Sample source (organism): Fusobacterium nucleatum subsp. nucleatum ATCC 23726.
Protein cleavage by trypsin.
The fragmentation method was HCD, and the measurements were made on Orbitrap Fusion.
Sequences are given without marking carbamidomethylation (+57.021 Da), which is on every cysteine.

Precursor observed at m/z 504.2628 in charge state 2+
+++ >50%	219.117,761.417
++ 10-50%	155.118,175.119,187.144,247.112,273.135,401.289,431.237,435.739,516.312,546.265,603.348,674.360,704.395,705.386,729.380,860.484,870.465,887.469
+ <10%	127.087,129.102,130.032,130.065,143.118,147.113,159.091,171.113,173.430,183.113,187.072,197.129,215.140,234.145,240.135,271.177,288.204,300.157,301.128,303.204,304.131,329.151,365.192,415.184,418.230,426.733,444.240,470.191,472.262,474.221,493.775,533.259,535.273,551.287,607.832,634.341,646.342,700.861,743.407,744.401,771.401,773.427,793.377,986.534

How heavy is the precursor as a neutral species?
That works out to 1006.511 Da: (m/z − 1.00728) × 2.

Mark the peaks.
175.119 is y1 | 288.204 is y2 | 401.289 is y3 | 516.312 is y4 | 603.348 is y5 | 704.395 is y6 | 761.417 is y7 | 860.484 is y8 | 247.112 is b2 | 304.131 is b3 | 271.177 is y2-NH3 | 743.407 is y7-H2O | 183.113 is b2-CH4SO | 240.135 is b3-CH4SO | 219.117 is a2 | 472.262 is prec-CH4SO²⁺

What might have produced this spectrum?
1) M[+15.9949]VGTSDIIR (prob. 99%)

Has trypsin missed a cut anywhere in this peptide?
There are none.